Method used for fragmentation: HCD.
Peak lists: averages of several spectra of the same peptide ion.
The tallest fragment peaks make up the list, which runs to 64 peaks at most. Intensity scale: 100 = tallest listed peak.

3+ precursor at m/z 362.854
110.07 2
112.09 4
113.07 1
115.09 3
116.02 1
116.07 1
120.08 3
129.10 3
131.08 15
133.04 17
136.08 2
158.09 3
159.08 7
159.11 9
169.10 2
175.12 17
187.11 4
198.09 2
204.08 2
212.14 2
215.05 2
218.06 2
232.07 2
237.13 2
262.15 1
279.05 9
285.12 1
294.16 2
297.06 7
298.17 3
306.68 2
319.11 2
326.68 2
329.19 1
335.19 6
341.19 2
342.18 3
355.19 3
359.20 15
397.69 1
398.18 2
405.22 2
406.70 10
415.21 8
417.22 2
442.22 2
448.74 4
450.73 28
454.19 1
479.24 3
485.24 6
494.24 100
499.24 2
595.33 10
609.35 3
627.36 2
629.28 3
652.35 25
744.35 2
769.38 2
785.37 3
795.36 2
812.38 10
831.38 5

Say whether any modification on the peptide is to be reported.
Yes, it bears carbamidomethylation on C4.

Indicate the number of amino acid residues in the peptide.
A total of 10 residues.

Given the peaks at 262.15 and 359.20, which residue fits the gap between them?
The gap amounts to 97.05; the matching residue is proline (P) at residue mass 97.05.

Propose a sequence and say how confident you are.
1) VSAC[Carbamidomethyl]GPRPSR | 0.99

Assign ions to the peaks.
imm R-NH3 112.09
internal SA-CO 131.08
imm C(cam) 133.04
y1-NH3 158.09
internal SA 159.08
a2 159.11
b2-H2O 169.10
y1 175.12
b2 187.11
internal AC[Carbamidomethyl]-CO 204.08
internal C[Carbamidomethyl]G 218.06
internal AC[Carbamidomethyl] 232.07
y2 262.15
y5-NH3++ 298.17
y5++ 306.68
internal SAC[Carbamidomethyl] 319.11
y6-NH3++ 326.68
y6++ 335.19
y3-H2O 341.19
y3-NH3 342.18
y3 359.20
y7-NH3++ 406.70
y7++ 415.21
y8-NH3++ 442.22
y8++ 450.73
y9-H2O++ 485.24
y9++ 494.24
y5-NH3 595.33
y6-NH3 652.35
y7-NH3 812.38

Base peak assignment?
The ion at m/z 494.24 is y9++, corresponding to the last 9 residues (SACGPRPSR), charge 2+.

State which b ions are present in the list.
b2.

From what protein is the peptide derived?
Keratin, type II cuticular Hb3 (KRT83, P78385), residues 20 to 29.

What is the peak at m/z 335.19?
The peak at m/z 335.19 comes from y6++, that is, the last 6 residues (GPRPSR), charge 2+.